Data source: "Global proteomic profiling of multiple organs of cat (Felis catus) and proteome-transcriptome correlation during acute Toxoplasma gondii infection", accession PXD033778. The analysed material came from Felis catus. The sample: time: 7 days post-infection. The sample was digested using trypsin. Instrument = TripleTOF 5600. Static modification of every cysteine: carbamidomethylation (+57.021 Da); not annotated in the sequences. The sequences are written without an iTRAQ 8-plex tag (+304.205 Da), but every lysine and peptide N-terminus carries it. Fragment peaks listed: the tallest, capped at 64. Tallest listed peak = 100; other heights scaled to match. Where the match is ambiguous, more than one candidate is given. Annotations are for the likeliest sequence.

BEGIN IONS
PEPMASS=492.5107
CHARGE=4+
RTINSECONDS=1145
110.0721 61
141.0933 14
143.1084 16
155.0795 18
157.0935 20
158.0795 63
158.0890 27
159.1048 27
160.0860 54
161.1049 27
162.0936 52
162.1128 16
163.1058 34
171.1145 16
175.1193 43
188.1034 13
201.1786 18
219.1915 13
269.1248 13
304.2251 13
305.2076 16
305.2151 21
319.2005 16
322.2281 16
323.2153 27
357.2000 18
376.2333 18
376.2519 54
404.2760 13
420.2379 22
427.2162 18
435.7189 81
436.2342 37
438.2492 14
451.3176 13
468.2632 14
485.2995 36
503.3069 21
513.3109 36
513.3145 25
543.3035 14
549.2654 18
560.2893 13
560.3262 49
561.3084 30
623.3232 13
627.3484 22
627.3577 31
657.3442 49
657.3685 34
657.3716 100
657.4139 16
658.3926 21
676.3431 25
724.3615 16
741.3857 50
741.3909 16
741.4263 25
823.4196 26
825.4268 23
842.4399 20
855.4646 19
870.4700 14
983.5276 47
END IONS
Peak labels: 175.1193 (y_1), 560.3262 (y_5), 657.3685 (y_6), 855.4646 (y_8), 376.2519 (b_1), 513.3109 (b_2), 627.3484 (b_3), 741.3909 (b_4), 435.7189 (b_5^2), 983.5276 (b_6), 724.3615 (b_4-17), 427.2162 (b_5-17^2), 269.1248 (int PGN), 110.0721 (immonium H), 305.2151 (whole tag)
Sequences that fit:
1) AHNNELEPTPGNTLR - confident
Elemental formula: C76[13C]7H135N26[15N]O28
Monoisotopic mass: 1966.0175 Da
Mass error: -1.9 ppm
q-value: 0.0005
Protein: DNA-directed RNA polymerase subunit (POLR2A, A0ABI7Y973)
Residues: 1075-1089
Protein's organism: Felis catus
Residues whose order the peaks leave open: P8-T9, G11-L14